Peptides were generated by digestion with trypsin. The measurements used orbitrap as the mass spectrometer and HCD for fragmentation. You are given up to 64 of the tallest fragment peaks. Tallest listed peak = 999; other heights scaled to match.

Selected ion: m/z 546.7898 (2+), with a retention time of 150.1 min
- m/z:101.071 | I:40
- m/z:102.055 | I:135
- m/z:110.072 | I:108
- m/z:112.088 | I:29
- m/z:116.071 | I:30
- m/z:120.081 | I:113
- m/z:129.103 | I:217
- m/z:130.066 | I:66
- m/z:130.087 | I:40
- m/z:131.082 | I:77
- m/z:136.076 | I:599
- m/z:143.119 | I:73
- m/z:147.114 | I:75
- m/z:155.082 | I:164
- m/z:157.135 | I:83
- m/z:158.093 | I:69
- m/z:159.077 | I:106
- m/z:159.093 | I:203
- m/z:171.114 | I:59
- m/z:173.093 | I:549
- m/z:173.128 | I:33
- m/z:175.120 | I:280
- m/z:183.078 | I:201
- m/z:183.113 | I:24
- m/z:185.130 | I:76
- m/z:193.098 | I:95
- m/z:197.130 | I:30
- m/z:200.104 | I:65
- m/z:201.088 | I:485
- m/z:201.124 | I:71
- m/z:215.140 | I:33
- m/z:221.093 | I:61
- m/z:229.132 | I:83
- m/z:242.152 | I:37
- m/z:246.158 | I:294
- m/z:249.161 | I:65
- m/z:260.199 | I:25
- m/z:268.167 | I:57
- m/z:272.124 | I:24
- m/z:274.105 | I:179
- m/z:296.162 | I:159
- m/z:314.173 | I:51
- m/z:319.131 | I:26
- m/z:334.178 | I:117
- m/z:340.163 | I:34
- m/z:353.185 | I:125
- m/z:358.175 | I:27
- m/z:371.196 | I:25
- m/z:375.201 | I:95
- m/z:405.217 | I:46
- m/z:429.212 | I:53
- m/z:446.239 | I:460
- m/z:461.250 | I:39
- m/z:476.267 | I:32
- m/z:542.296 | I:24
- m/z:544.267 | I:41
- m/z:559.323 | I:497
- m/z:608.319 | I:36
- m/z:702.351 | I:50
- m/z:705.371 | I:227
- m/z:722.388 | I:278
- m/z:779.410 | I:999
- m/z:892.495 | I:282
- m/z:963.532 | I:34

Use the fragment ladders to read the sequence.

The neutral mass of the precursor (m/z 546.7898, 2+) is 1091.565 Da.

y ions, from the C-terminus, starting at water plus a proton (19.018):
y1 175.120: +156.102 = R
y2 246.158: +71.038 = A
y3 375.201: +129.043 = E
y4 446.239: +71.038 = A
y5 559.323: +113.084 = L/I
y6 722.388: +163.065 = Y
y7 779.410: +57.022 = G
y8 892.495: +113.085 = L/I
y9 963.532: +71.037 = A
From: last y ion; to: whole peptide (MH+); difference: 129.04 = E

Here is the b series, read from the N-terminus and starting from a proton (1.007):
b2 201.088: +200.081 = possibly A + E, or C + P
b3 314.173: +113.085 = L/I
b4 371.196: +57.023 = G

It matches EALGYIAEAR, which is 1091.561 Da by calculation. The mass differences alone cannot distinguish L from I.

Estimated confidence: 0.99
Fragment matches:
102.055  a1
112.088  immonium R-NH3
136.076  immonium Y
143.119  int LG-CO
157.135  int AL-CO
158.093  y1-NH3
171.114  int LG
173.093  a2
175.120  y1
183.078  b2-H2O
185.130  int AL
193.098  int GY-CO
201.088  b2
221.093  int GY
229.132  y2-NH3
242.152  int ALG
246.158  y2
272.124  int AEA
296.162  b3-H2O
314.173  b3
334.178  int LGY
353.185  b4-H2O
358.175  y3-NH3
371.196  b4
375.201  y3
405.217  int ALGY
429.212  y4-NH3
446.239  y4
542.296  y5-NH3
559.323  y5
722.388  y6
779.410  y7
892.495  y8
963.532  y9